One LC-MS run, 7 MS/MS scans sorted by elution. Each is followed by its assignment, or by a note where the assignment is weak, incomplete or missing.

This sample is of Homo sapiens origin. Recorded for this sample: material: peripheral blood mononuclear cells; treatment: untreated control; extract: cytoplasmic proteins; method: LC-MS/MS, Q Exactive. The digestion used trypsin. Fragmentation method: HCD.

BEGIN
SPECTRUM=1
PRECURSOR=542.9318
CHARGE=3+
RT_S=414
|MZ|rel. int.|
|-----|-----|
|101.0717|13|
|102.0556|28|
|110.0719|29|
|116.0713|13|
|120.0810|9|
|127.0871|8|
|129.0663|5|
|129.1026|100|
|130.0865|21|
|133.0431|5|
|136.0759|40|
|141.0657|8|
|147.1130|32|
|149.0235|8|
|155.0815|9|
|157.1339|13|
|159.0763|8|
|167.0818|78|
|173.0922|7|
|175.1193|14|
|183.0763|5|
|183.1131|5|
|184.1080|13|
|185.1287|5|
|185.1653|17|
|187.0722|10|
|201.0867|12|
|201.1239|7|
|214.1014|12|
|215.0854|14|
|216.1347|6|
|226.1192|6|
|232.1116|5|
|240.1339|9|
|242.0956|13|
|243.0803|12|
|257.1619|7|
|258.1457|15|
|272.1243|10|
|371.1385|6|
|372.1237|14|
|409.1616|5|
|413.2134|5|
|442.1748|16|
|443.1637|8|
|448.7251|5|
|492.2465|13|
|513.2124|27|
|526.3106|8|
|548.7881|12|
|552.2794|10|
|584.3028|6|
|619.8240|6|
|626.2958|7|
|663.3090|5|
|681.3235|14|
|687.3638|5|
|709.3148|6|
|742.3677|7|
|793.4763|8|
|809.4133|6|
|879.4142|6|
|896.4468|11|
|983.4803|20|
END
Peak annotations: 129.1026 y1-H2O; 136.0759 immonium Y; 147.1130 y1; 102.0556 immonium E; 513.2124 b5-H2O; 130.0865 y1-NH3; 983.4803 y8; 442.1748 b4-H2O; 258.1457 y2-NH3; 681.3235 y5; 372.1237 b3-NH3; 492.2465 y8++; 101.0717 a1; 242.0956 b2-H2O; 548.7881 y9++; 243.0803 b2-NH3; 896.4468 y7; 552.2794 y4; 272.1243 EAA internal; 443.1637 b4-NH3; 257.1619 y2-H2O; 626.2958 b6-H2O; 809.4133 y6; 619.8240 y11++; 584.3028 y10++; 879.4142 y7-NH3; 371.1385 b3-H2O; 448.7251 y7++; 232.1116 a2; 663.3090 y5-H2O
Peptide call: QMEAALSSKENYQK - almost certain

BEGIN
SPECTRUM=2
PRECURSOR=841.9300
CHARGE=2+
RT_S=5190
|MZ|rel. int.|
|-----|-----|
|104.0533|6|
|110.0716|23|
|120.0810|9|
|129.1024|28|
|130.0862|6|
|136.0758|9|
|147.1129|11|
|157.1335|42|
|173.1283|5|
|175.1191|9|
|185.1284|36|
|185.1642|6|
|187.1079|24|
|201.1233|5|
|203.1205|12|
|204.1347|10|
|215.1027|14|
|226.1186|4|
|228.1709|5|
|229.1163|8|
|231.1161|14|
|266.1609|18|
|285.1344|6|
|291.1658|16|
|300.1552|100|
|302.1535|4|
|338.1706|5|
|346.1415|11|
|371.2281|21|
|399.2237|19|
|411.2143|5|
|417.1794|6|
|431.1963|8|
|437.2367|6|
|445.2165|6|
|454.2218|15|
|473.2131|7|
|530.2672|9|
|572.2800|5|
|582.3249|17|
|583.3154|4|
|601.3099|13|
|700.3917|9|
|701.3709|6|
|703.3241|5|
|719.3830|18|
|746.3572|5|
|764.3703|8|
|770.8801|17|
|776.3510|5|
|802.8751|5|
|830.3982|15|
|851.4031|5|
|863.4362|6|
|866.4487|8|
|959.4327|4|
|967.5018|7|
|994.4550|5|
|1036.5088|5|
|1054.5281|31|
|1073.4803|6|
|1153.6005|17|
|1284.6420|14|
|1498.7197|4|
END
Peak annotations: 300.1552 b3; 157.1335 a2; 185.1284 b2; 1054.5281 y9; 129.1024 y1-H2O; 187.1079 y2-NH3; 110.0716 immonium H; 371.2281 a4; 399.2237 b4; 266.1609 HK internal; 719.3830 y6; 1153.6005 y10; 582.3249 y5; 291.1658 y3; 1284.6420 y11; 231.1161 VM internal; 215.1027 DV internal; 203.1205 VM-CO internal; 147.1129 y1; 346.1415 DVM internal; 204.1347 y2; 136.0758 immonium Y; 120.0810 immonium F; 530.2672 b5; 229.1163 LD internal; 866.4487 y7; 967.5018 y8; 473.2131 STFH internal; 285.1344 FH internal; 130.0862 y1-NH3; 104.0533 immonium M; 701.3709 y6-H2O; 201.1233 LD-CO internal
Peptide call: ALDVMVSTFHKYSGK - almost certain

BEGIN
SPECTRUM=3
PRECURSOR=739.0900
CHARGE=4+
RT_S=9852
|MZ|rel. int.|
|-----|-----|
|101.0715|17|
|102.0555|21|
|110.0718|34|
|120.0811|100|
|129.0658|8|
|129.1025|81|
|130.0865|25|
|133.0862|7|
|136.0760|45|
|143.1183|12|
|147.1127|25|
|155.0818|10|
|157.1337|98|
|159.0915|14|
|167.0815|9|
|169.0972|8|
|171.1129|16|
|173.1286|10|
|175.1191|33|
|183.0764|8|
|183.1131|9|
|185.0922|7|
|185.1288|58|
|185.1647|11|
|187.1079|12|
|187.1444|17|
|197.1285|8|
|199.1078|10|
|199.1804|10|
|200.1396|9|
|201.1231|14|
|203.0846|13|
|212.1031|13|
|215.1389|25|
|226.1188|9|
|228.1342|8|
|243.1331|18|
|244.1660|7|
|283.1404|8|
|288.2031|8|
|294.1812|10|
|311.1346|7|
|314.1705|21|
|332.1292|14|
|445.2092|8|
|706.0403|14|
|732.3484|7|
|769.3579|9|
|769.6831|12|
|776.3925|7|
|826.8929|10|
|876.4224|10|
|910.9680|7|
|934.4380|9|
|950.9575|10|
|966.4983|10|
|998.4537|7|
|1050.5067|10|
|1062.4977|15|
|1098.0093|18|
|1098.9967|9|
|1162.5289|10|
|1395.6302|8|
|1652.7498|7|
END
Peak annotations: 120.0811 immonium F; 157.1337 a2; 129.1025 y1-H2O; 185.1288 b2; 147.1127 y1; 130.0865 y1-NH3; 215.1389 LE-CO internal; 102.0555 immonium E; 314.1705 b3; 1098.0093 y19++; 243.1331 LE internal; 101.0715 AG-CO internal; 1062.4977 y18++; 332.1292 EMA internal; 203.0846 MA internal; 876.4224 y14++; 294.1812 y2; 1162.5289 y20++; 826.8929 y13++; 1050.5067 y8; 445.2092 b4; 1395.6302 y11; 197.1285 y3++; 129.0658 AG internal; 1652.7498 y13; 732.3484 y19+++; 998.4537 y16++
Peptide call: ALEMAIEAGAEDVKETEDEEERNVFK with an M+1 precursor - highly likely

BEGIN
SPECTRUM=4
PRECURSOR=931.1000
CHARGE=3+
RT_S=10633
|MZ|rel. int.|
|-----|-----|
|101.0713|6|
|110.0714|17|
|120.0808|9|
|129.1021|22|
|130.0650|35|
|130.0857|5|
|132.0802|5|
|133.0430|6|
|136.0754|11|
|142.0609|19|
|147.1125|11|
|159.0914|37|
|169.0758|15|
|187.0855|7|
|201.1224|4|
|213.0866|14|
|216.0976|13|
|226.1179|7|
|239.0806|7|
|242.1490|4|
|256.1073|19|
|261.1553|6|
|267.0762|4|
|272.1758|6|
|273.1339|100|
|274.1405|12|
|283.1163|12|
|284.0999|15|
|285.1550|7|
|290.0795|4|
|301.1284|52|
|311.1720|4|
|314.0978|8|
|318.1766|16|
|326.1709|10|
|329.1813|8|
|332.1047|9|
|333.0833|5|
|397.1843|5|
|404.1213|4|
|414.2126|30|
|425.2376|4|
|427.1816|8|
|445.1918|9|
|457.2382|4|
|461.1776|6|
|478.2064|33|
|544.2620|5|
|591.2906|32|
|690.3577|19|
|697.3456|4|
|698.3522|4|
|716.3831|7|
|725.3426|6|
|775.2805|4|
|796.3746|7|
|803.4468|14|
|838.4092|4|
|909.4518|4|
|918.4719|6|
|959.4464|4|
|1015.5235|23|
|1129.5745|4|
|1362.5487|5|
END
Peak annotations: 273.1339 a2; 301.1284 b2; 159.0914 immonium W; 478.2064 y4; 591.2906 y5; 414.2126 b3; 1015.5235 y9; 129.1021 y1-H2O; 690.3577 y6; 110.0714 immonium H; 318.1766 y3; 284.0999 b2-NH3; 213.0866 PD internal; 803.4468 y7; 216.0976 SQ internal; 283.1163 b2-H2O; 136.0754 immonium Y; 147.1125 y1; 326.1709 PDI internal; 329.1813 ISQ internal; 261.1553 y2; 461.1776 y4-NH3; 101.0713 immonium Q; 133.0430 immonium C(cam); 918.4719 y8; 130.0857 y1-NH3; 397.1843 b3-NH3; 404.1213 C[Carbamidomethyl]EN internal; 311.1720 ISQ-H2O internal; 1129.5745 y10; 457.2382 SQLQ internal; 425.2376 PDIV internal; 242.1490 QL internal; 698.3522 PDIVLC[Carbamidomethyl] internal; 290.0795 C[Carbamidomethyl]E internal; 201.1224 IS internal
Peptide call: NWISQLQMHAYC[Carbamidomethyl]ENPDIVLC[Carbamidomethyl]GNK with an M+1 precursor - highly likely

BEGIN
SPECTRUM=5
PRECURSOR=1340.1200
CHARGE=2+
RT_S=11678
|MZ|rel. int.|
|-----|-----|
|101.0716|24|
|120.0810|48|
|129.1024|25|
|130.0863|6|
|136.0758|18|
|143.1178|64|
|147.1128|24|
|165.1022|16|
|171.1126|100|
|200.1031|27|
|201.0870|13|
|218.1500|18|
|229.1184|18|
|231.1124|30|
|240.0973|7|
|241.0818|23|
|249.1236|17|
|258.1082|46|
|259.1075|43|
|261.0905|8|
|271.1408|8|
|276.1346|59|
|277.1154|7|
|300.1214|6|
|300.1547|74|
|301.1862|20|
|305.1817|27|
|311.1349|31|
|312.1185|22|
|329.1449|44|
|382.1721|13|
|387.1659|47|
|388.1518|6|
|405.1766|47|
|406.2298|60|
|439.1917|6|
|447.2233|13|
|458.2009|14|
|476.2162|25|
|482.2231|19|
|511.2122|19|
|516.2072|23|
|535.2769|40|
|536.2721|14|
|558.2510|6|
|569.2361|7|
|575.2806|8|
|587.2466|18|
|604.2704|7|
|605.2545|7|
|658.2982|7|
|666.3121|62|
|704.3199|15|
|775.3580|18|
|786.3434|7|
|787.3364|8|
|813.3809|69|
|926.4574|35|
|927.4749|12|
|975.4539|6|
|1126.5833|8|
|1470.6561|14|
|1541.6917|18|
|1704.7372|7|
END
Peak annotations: 171.1126 b2; 300.1547 b3; 813.3809 y7; 143.1178 a2; 666.3121 y6; 406.2298 y4; 276.1346 FQ internal; 120.0810 immonium F; 405.1766 EFQ internal; 387.1659 EFQ-H2O internal; 258.1082 QE internal; 329.1449 QEA internal; 259.1075 EF-H2O internal; 535.2769 y5; 926.4574 y8; 311.1349 QEA-H2O internal; 200.1031 AQ internal; 305.1817 y3; 129.1024 y1-H2O; 476.2162 FQEA internal; 147.1128 y1; 101.0716 immonium Q; 775.3580 b7; 229.1184 VE internal; 218.1500 y2; 136.0758 immonium Y; 249.1236 EF-CO internal; 704.3199 b6; 447.2233 b4; 201.0870 EA internal; 575.2806 b5; 271.1408 AQA internal; 1126.5833 y10; 261.0905 ME internal; 240.0973 QE-H2O internal; 277.1154 EF internal; 130.0863 y1-NH3; 558.2510 b5-NH3
Peptide call: AVEFQEAQAYADDNSLLFMETSAK with an M+1 precursor - highly likely

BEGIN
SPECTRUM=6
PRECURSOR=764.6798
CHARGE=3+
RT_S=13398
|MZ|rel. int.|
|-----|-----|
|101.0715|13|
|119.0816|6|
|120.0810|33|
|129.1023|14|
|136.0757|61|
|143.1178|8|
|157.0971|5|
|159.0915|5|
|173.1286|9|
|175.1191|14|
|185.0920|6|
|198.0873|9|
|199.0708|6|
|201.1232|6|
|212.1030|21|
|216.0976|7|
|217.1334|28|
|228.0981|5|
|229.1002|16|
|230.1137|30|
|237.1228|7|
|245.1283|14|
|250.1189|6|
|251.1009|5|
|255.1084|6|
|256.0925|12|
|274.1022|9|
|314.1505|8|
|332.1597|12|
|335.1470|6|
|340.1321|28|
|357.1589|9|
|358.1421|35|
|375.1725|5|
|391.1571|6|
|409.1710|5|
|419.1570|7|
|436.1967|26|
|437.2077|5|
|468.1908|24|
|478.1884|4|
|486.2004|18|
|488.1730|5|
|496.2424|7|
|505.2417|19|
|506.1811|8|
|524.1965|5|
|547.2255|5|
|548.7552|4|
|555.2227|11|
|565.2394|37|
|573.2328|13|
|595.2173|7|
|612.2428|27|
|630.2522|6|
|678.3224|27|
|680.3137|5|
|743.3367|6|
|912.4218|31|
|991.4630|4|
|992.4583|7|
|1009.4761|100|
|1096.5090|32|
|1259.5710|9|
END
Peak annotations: 1009.4761 y8; 136.0757 immonium Y; 565.2394 y4; 120.0810 immonium F; 1096.5090 y9; 912.4218 y7; 230.1137 TQ internal; 217.1334 PF-CO internal; 678.3224 y5; 436.1967 y3; 212.1030 TQ-H2O internal; 505.2417 y8++; 486.2004 b4-NH3; 175.1191 y1; 245.1283 PF internal; 573.2328 b5-NH3; 101.0715 immonium Q; 256.0925 N[Deamidated]GT-H2O internal; 332.1597 SPF internal; 357.1589 b3-H2O; 274.1022 N[Deamidated]GT internal; 198.0873 QS-H2O internal; 173.1286 SL-CO internal; 1259.5710 y10; 314.1505 SPF-H2O internal; 992.4583 y8-NH3; 216.0976 QS internal; 201.1232 SL internal; 335.1470 y2; 630.2522 b6-NH3; 743.3367 b7-NH3; 185.0920 SP internal; 409.1710 GTYS internal; 375.1725 b3; 157.0971 SP-CO internal; 547.2255 y4-H2O; 251.1009 YS internal; 991.4630 y8-H2O; 548.7552 y9++
Peptide call: C[Carbamidomethyl]LTQSGIN[Deamidated]GTYSPFSLETC[Carbamidomethyl]R - about even / C[Carbamidomethyl]LTQ[Deamidated]SGINGTYSPFSLETC[Carbamidomethyl]R - about even

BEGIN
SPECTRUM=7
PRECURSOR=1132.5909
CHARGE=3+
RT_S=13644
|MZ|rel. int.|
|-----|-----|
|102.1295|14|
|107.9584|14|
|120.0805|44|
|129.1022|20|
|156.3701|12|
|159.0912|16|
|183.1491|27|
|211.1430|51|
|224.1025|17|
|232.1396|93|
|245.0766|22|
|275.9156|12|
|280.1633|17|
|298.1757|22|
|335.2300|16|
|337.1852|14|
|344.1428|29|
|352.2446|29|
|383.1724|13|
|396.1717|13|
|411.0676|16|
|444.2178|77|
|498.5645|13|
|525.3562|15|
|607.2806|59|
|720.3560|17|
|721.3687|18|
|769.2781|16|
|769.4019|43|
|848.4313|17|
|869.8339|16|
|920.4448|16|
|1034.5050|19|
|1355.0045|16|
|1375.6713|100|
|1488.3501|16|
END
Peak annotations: 1375.6713 y11; 232.1396 y2; 444.2178 y4; 607.2806 y5; 211.1430 LP internal; 769.4019 PIMWQL internal; 344.1428 b3; 183.1491 LP-CO internal; 298.1757 PSL internal; 245.0766 b2; 1034.5050 y8; 280.1633 PSL-H2O internal; 720.3560 y6; 848.4313 y7; 159.0912 immonium W
Peptide call: EDVVLGRPM[Oxidation]TPTQIGPSLLPIMWQLYPDGR - more likely than not / EDVVLGRPMTPTQIGPSLLPIM[Oxidation]WQLYPDGR - less likely